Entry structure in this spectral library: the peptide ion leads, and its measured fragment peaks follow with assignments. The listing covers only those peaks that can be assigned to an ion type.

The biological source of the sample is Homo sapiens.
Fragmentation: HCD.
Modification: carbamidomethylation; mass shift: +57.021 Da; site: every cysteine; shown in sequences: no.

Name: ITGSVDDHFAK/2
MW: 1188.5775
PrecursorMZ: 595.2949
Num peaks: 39
110.0717 9 immonium H
129.1022 11 y1-H2O
130.0862 11 y1-NH3
131.0813 4 int(TG-CO)
147.1126 13 y1
159.0762 10 int(TG)
159.1127 9 int(SV-CO)
187.1073 3 int(SV)
187.1438 88 a2
197.1282 10 b2-H2O
215.1384 46 b2
218.1492 14 y2
228.0976 17 int(TGS-H2O)
246.1082 8 int(TGS)
253.0934 4 int(DH)
254.1473 13 b3-H2O
285.1346 19 int(HF)
365.2187 23 y3
368.1202 8 int(DDH)
400.1606 9 int(DHF)
416.2023 9 y7 2+
450.7122 4 y8-H2O 2+
459.7183 13 y8 2+
484.2657 4 y4-H2O
488.2307 16 y9 2+
502.2762 49 y4
515.1882 9 int(DDHF)
529.7455 10 y10-H2O 2+
538.7515 20 y10 2+
599.2900 4 y5-H2O
617.3033 28 y5
714.3215 8 y6-H2O
732.3303 61 y6
831.3974 30 y7
918.4333 22 y8
957.4406 19 y9-H2O
975.4502 100 y9
1058.4877 6 y10-H2O
1076.4988 37 y10
Certainty: very strong

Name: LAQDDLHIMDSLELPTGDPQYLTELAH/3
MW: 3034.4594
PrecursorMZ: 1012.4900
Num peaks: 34
215.1398 6 int(LT)
226.1193 8 y4-H2O 2+
227.1153 7 y2
313.1884 6 b3
371.1583 74 int(PTGD)
389.1823 5 int(PQY)
469.2411 6 y4
536.2758 11 y9 2+
570.2886 22 y5
611.2812 8 b11-H2O 2+
611.7791 9 b11-NH3 2+
620.2859 11 b11 2+
620.7842 11 b11 2+ iso1
683.3738 12 y6
721.3541 100 y13 2+
741.3483 26 b13 2+
775.3745 9 b7-H2O
777.8925 23 y14 2+
793.3887 28 b7
846.4366 11 y7
906.4656 34 b8
1037.5073 8 b9
1071.5493 90 y9
1152.5319 23 b10
1221.5564 10 b11-H2O
1239.5675 25 b11
1243.6075 12 y11
1334.6357 10 b12-H2O
1344.6317 9 y12
1352.6658 21 b12
1441.6958 96 y13
1481.6877 66 b13
1566.7775 9 a14
1594.7830 56 b14
Certainty: very strong

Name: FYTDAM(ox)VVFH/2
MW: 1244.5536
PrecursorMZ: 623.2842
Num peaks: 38
110.0716 11 immonium H
120.0810 72 immonium F
136.0757 83 immonium Y
156.0768 35 y1
159.0761 3 int(DA-CO)
187.0721 4 int(DA)
217.0818 5 int(TD)
237.1235 4 int(YT-CO)
265.1180 4 int(YT)
270.1077 3 int(TDA-H2O)
283.1439 100 a2
285.1340 6 y2-H2O
288.1187 5 int(TDA)
303.1452 34 y2
311.1389 20 b2
318.1479 4 int(AM(ox)V)
334.1069 5 int(DAM(ox))
346.1801 3 int(M(ox)VV)
402.2131 17 y3
412.1877 3 b3
417.2178 3 int(AM(ox)VV)
433.1750 6 int(DAM(ox)V)
501.2810 9 y4
509.1994 9 b4-H2O
540.7428 6 y9-H2O 2+
584.3219 4 y5-CH4SO
614.2797 3 precursor-H2O 2+
614.7788 3 precursor-H2O 2+ iso1
615.2772 4 precursor-H2O 2+ iso2
648.3193 6 y5
719.3546 14 y6
770.3864 5 y7-CH4SO
780.3568 5 b7-CH4SO
834.3821 13 y7
917.4164 3 y8-H2O
925.4189 3 b8-H2O
935.4289 37 y8
1098.4937 4 y9
Certainty: very strong

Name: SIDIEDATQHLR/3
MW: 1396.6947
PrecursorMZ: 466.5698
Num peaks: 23
173.1288 100 a2
175.1193 20 y1
183.1133 4 b2-H2O
201.1237 87 b2
227.0660 5 int(ED-H2O)
229.1184 20 int(ID)
245.0766 4 int(ED)
266.1252 11 int(QH)
288.2036 10 y2
316.1490 6 b3
363.2093 4 y6 2+
379.2094 16 int(QHL)
420.7204 5 y7 2+
425.2629 13 y3
476.2355 11 y8-H2O 2+
485.2419 7 y8 2+
553.3222 11 y4
599.2952 6 y10 2+
654.3709 17 y5
725.4067 20 y6
840.4331 30 y7
951.4664 5 y8-H2O
969.4761 33 y8
Certainty: very strong

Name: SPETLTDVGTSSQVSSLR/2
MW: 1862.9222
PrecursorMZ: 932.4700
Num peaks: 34
157.0971 9 a2
175.1194 9 y1
185.0919 21 b2
216.0977 23 int(SQ)
227.1025 5 int(PE)
231.0969 3 int(ET)
296.1245 10 b3-H2O
310.1403 14 int(PET-H2O)
314.1340 15 b3
328.1496 4 int(PET)
375.2346 3 y3
397.1711 19 b4-H2O
415.1827 24 b4
441.2348 3 int(PETL)
462.2655 12 y4
500.2710 9 a5
510.2541 16 b5-H2O
528.2650 10 b5
611.3047 9 b6-H2O
629.3127 4 b6
726.3290 9 b7-H2O
744.3439 12 b7
776.4268 11 y7
825.3926 5 b8-H2O
843.4140 5 b8
863.4547 14 y8
923.9595 9 precursor-NH3 2+
964.5069 22 y9
1003.5251 3 y10-H2O
1021.5262 100 y10
1120.5935 33 y11
1235.6104 28 y12
1336.6708 43 y13
1449.7556 15 y14
Certainty: very strong

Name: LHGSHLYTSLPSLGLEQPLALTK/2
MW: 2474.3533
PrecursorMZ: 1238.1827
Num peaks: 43
110.0715 37 immonium H
183.1491 24 int(LP-CO)
195.0880 6 int(HG)
211.1437 22 int(LP)
223.1552 11 a2
225.0980 13 int(SH)
248.1601 18 y2
251.1498 42 b2
282.1194 24 int(HGS)
282.1805 42 int(PLA)
338.1815 6 int(SHL)
361.2417 12 y3
395.2026 17 b4
395.2637 12 int(PLAL)
432.2802 26 y4
504.2674 16 a5
514.2499 6 b5-H2O
532.2603 29 b5
597.3218 12 int(PSLGLE)
617.3500 24 a6
627.3385 12 b6-H2O
642.4163 89 y6
645.3444 65 b6
753.4539 29 y7-NH3
770.4752 12 y7
780.4144 16 a7
808.4132 41 b7
891.4467 25 b8-H2O
909.4530 21 b8
978.4754 25 b9-H2O
996.4932 22 b9
1058.0575 6 b20 2+
1069.6172 21 y10
1091.5643 61 b10-H2O
1109.5730 57 b10
1114.6082 6 b21 2+
1366.7938 100 y13
1406.7169 6 b13
1479.8983 10 y14
1667.9767 12 y16
1705.8934 13 b16
1831.0071 16 y17
1833.9391 16 b17
Certainty: very strong